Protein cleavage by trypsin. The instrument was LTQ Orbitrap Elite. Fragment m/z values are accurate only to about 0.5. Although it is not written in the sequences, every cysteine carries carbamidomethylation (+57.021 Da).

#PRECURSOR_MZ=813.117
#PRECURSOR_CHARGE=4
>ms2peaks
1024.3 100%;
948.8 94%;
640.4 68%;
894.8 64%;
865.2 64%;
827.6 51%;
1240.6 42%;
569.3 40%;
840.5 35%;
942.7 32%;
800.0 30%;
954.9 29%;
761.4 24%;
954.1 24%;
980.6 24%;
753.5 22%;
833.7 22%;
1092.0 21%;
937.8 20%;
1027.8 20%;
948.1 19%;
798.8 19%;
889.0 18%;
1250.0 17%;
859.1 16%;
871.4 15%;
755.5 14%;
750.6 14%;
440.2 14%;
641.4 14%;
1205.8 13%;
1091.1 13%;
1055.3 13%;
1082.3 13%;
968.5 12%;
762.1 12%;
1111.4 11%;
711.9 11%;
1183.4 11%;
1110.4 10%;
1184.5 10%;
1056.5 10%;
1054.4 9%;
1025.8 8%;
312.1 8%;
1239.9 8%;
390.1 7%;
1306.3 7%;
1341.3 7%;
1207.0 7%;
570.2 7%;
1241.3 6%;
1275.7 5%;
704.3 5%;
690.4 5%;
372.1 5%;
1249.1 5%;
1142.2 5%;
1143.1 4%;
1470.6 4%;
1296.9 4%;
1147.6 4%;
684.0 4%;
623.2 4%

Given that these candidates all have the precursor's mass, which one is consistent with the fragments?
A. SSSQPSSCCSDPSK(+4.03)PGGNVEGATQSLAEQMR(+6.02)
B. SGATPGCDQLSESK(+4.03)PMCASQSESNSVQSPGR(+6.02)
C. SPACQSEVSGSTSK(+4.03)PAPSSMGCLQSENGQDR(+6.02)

A

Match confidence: near certain, 99%
Interpreted peaks: 640.4 y5 | 827.6 y16 2+ or b16 2+ | 569.3 y4 | 840.5 y7 | 753.5 y6 | 1092.0 y21 2+ | 798.8 b15 2+ or y15 2+ | 750.6 b14 2+ | 440.2 y3 | 641.4 y5 isotope | 1205.8 b24 2+ | 1091.1 b22 2+ | 968.5 y8 | 1183.4 b11 | 1184.5 b11 isotope | 312.1 y2 | 390.1 b4 | 1341.3 b27 2+ | 570.2 y4 isotope | 372.1 b4-H2O | 1249.1 b25 2+